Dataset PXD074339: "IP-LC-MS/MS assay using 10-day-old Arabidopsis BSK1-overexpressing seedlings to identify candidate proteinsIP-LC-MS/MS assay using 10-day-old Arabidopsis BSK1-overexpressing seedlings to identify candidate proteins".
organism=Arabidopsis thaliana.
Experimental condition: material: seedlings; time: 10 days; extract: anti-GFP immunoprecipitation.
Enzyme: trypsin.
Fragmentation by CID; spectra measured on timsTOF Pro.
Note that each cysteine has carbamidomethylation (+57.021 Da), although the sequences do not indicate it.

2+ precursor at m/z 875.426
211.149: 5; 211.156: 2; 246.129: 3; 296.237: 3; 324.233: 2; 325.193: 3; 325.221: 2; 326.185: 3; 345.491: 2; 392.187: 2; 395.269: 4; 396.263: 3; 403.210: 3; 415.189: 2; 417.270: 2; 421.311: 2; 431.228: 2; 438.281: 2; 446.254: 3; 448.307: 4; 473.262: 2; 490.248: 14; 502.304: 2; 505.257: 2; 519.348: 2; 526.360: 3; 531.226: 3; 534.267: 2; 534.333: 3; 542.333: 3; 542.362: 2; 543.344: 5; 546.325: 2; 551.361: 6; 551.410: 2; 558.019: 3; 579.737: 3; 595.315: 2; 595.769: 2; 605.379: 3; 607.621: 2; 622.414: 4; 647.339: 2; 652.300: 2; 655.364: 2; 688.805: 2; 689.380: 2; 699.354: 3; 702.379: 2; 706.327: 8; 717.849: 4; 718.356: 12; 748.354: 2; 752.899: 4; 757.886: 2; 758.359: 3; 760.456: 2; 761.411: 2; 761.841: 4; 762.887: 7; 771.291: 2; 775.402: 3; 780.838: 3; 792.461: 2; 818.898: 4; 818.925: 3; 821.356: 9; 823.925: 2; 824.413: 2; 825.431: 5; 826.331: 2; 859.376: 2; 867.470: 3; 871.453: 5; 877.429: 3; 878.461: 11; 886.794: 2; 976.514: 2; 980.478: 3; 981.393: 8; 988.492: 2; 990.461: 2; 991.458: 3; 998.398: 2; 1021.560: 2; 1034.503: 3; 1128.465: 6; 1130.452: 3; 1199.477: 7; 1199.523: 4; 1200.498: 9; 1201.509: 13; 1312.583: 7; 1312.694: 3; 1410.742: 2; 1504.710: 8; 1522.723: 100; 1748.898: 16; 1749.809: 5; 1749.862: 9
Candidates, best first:
1. NIPIIAFCDTDSPMR [99%]
Modified residues: only the fixed ones | Chemical formula: C75H120N20O24S2 | Theoretical neutral mass: 1748.8226 Da | Backbone bonds with an ion: 10 of 14 | Precursor neutral mass: 1748.837 Da
Peak assignments: 324.233 is internal IPI | 325.193 is b3+ | 395.269 is internal PIIA | 403.210 is y3+ | 438.281 is b4+ | 490.248 is y4+ | 534.333 is b5-NH3+ | 551.361 is b5+ | 605.379 is b6-NH3+ | 706.327 is y6+ | 821.356 is y7+ | 981.393 is y8+ | 1128.465 is y9+ | 1199.477 is y10+ | 1312.583 is y11+ | 1504.710 is y13-H2O+ | 1522.723 is y13+ | 1749.862 is precursor+